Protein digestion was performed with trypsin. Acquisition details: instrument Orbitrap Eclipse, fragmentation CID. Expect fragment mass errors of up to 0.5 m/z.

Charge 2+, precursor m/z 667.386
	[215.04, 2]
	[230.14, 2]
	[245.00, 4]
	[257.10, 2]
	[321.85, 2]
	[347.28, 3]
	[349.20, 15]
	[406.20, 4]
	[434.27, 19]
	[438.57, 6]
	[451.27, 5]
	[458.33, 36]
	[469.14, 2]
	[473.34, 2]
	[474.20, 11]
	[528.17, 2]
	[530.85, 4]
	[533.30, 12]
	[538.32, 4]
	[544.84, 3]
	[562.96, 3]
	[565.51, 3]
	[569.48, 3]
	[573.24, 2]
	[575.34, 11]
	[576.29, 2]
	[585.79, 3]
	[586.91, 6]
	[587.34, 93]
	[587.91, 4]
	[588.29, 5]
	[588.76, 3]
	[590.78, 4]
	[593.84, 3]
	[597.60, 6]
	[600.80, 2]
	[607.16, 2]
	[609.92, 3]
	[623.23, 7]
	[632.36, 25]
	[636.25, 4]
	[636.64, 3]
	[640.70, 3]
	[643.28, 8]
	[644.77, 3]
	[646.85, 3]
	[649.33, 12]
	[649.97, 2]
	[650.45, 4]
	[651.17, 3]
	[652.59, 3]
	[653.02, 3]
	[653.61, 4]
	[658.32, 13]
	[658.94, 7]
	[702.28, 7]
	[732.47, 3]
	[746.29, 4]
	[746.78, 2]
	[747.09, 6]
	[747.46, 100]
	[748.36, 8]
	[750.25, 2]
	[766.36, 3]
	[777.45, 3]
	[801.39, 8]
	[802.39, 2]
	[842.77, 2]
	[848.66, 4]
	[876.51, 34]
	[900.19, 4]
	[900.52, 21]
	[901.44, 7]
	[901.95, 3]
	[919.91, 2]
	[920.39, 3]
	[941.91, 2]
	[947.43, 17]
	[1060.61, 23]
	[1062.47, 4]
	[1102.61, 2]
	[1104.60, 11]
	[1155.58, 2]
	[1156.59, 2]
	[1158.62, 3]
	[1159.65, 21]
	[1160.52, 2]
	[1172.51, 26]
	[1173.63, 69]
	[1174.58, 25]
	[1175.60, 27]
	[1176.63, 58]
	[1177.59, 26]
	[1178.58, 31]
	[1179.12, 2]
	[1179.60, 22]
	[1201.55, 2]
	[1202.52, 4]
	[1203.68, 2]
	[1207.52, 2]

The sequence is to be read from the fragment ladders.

Precursor m/z 667.386, charge 2+, neutral mass 1332.757 Da.

With water plus a proton (19.018) as the starting point, the y ladder from the C-terminus reads:
y(n) 458.33: +439.31 = unidentified residues
y(n) 587.34: +129.01 = E
y(n) 801.39: +214.05 = perhaps D + V, or L/I + T (order unknown)
y(n) 900.52: +99.13 = V
From the end of the y ladder to the whole peptide (MH+): 433.24 = E with the terminal +304.21

b series from the N-terminal end, starting value H+ (1.007):
b1 434.27: +433.26 = E with the terminal +304.21
b2 533.30: +99.03 = V
b3 632.36: +99.06 = V
b4 747.46: +115.10 = D
b5 876.51: +129.05 = E
b6 947.43: +70.92 = A
b7 1060.61: +113.18 = L/I
b8 1159.65: +99.04 = V
From the final b ion to the whole peptide (MH+ minus water): 156.10 = R

Matched peptide: [TMTpro]-EVVDEALVR. Calculated mass: 1332.757 Da. These steps cannot tell L from I.

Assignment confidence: very strong
Fragment annotation: 257.10 = y2-NH3; 406.20 = a1; 434.27 = b1; 458.33 = y4; 533.30 = b2; 587.34 = y5; 632.36 = b3; 658.32 = precursor-H2O^2; 747.46 = b4; 748.36 = b4 isotope; 801.39 = y7; 802.39 = y7 isotope; 876.51 = b5; 900.52 = y8; 901.44 = y8 isotope; 947.43 = b6; 1060.61 = b7; 1159.65 = b8; 1160.52 = b8 isotope